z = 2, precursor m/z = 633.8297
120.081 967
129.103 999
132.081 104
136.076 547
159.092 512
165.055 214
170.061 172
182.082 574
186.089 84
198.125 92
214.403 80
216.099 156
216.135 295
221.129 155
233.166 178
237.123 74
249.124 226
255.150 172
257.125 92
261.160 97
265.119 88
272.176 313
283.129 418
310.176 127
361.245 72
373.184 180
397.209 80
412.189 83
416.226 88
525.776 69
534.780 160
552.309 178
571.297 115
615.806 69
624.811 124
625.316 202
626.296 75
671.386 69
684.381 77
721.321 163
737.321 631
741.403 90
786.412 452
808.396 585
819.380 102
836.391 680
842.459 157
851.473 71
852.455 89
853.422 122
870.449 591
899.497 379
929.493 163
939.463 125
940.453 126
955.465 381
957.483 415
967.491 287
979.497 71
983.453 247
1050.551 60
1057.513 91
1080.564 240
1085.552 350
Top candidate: WLDRLGESKY, probability 99%
Modified residues: none; Calculated monoisotopic mass: 1265.6404 Da; Precursor error: +3.5 ppm; Cleavages seen: 9 of 9; Protein: Methionine aminopeptidase 2 (METAP2, P50579); Position in protein: 419-428; Measured neutral mass: 1265.645 Da; Residues whose order the peaks leave open: none
Peak assignments: 136.076 immonium Y, 159.092 immonium W, 182.082 y1, 272.176 a2, 310.176 y2, 397.209 y3, 534.780 b9-NH3 2+, 571.297 b4, 625.316 prec-NH3 2+, 684.381 b5, 741.403 b6, 852.455 y7, 853.422 b7-NH3, 870.449 b7, 939.463 b8-H2O, 940.453 b8-NH3, 957.483 b8, 967.491 y8, 1080.564 y9

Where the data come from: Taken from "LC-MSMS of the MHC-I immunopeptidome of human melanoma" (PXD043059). The origin of the sample is Homo sapiens. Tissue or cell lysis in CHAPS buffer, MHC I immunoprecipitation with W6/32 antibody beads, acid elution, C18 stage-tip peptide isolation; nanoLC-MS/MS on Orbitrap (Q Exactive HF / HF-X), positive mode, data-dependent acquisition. Sample details: extract: MHC class I immunoprecipitated peptides. Note that the peptides were measured with no protease digestion.